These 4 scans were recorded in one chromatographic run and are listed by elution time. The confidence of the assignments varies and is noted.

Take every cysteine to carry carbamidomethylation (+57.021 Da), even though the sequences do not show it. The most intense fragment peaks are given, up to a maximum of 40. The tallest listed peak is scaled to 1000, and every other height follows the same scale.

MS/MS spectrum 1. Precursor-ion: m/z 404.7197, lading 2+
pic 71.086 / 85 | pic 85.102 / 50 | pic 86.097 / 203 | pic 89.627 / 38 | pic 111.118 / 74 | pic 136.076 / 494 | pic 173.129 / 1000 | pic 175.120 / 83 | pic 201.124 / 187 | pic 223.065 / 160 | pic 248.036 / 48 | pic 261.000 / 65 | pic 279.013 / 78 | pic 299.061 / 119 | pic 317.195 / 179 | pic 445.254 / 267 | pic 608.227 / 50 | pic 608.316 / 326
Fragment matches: 175.12: y1; 317.20: y3; 445.25: y4; 608.32: y5; 201.12: b2; 173.13: a2; 86.10: imm(L/I); 136.08: imm(Y)
Candidates, best first:
- SLYQAAR - 80%
Neutral mass: 807.425 Da

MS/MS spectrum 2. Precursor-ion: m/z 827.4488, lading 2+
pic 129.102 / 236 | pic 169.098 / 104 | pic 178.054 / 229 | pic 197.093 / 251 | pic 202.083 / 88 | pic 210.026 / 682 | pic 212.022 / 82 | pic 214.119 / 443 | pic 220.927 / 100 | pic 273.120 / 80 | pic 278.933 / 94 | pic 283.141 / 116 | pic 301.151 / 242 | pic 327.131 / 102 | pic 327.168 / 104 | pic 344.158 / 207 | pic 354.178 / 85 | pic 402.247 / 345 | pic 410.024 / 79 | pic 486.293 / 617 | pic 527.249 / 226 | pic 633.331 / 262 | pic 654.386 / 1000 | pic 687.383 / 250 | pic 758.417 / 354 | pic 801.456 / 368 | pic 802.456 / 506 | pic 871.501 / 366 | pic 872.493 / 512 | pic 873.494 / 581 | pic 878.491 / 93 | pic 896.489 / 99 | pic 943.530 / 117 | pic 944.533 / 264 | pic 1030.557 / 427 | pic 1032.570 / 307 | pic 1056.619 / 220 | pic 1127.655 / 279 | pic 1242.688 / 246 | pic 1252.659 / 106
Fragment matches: 402.25: y3; 687.38: y6; 758.42: y7; 871.50: y8; 1056.62: y10; 1127.66: y11; 1242.69: y12; 527.25: b5; 896.49: b9; 1252.66: b13
Candidates, best first:
- [-17.0265]-QATKDAGKIAGLDVQR - 90%
Molecular formula: C70H120N22O24
Neutral mass: 1652.883 Da

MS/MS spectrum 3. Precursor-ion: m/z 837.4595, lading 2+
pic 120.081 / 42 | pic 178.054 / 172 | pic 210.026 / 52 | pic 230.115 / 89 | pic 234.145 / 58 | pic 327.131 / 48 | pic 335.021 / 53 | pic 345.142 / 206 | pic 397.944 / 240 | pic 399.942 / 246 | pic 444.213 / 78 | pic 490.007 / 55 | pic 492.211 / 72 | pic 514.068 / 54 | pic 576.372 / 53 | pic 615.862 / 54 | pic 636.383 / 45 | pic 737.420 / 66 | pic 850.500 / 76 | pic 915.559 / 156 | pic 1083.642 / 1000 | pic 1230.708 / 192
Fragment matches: none made
Candidates, best first: none found
Neutral mass: 1672.904 Da

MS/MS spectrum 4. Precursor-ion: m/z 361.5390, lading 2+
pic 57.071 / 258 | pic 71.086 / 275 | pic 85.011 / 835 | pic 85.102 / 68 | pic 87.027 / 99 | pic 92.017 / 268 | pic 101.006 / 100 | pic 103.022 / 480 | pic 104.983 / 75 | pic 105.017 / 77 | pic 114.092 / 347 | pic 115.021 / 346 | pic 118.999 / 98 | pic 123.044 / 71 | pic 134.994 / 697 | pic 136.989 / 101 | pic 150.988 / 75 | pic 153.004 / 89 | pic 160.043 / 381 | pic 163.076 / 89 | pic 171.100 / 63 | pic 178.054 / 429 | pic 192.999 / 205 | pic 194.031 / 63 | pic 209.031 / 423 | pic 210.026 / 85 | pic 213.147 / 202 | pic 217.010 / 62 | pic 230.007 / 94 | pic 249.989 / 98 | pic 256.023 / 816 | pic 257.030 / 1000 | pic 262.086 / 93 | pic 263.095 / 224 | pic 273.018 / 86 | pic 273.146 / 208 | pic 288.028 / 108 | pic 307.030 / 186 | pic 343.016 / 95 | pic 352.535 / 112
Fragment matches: none made
Candidates, best first: no peptide assigned
Neutral mass: 721.063 Da

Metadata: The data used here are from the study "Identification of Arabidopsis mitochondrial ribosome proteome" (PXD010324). Biological source: Arabidopsis thaliana. The sample: material: purified mitochondria from flowers; dose: 100 mM KCl. Protease used: trypsin. The mass spectrometer was Q Exactive.